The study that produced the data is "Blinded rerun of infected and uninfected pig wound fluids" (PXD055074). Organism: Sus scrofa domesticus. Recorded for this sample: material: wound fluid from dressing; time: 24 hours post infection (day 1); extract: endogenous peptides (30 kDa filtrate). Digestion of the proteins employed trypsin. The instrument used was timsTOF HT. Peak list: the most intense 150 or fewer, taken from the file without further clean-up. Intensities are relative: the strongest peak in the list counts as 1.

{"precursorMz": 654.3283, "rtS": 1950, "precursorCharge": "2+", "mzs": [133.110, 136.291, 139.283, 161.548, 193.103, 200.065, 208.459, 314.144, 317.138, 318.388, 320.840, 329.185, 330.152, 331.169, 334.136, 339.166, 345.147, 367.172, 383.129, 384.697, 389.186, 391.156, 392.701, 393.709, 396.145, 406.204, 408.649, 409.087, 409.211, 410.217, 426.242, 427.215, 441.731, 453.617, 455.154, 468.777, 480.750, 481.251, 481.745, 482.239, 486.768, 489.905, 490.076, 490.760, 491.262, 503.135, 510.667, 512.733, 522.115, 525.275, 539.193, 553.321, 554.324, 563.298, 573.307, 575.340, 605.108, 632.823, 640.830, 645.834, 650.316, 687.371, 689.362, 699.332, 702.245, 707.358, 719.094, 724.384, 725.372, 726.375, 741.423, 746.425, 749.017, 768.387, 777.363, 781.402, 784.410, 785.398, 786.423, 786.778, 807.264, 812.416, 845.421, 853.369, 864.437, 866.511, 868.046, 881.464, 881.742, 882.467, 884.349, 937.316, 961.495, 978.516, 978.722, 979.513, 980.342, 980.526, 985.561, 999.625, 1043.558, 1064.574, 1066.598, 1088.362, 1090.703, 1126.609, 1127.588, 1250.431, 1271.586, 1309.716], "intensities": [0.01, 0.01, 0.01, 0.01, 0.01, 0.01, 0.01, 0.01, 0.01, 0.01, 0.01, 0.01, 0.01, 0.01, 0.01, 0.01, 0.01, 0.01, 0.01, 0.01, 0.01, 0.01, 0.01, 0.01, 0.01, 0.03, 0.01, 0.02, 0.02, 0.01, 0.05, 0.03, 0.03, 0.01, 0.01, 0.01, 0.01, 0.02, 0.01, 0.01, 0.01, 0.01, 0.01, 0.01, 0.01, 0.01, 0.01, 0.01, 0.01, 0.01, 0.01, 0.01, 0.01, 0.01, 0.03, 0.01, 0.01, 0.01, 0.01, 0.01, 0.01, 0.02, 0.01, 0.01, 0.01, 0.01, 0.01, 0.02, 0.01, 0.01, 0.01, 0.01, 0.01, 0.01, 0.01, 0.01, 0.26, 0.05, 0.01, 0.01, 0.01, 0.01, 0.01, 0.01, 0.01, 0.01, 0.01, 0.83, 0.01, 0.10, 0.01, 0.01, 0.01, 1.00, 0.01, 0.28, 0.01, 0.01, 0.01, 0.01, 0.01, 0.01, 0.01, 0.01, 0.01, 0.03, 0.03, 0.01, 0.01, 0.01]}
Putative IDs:
1. [Gln->pyro-Glu]-QAFPPPNFPGPR (confidence 0.90)
Mods: cyclisation to pyroglutamate on the N-terminus | Explained intensity: 82% | Bonds covered: 8 of 11 | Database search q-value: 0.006 | Protein: Protegrin 4 (NPG4, A0A287AFU9) | Location: 146-157 | Species: Sus scrofa | Stretches of unproven order: Q1-A2, G10-R12
Annotated peaks:
m/z 978.516: y_9
m/z 881.464: y_8
m/z 979.513: y_9 13C
m/z 784.410: y_7
m/z 882.467: y_8 13C
m/z 426.242: y_4
m/z 573.307: y_5
m/z 406.204: internal PPPN
m/z 687.371: y_6
m/z 481.251: y_9-NH3^2
m/z 409.211: y_4-NH3
m/z 392.701: y_7^2
m/z 330.152: b_3
m/z 645.834: precursor-NH3^2
m/z 563.298: y_10^2
m/z 961.495: b_9-H2O
m/z 980.526: y_9 13C2
m/z 864.437: b_8-H2O
m/z 329.185: y_3
m/z 410.217: y_4-NH3 13C
m/z 481.745: y_9-NH3^2 13C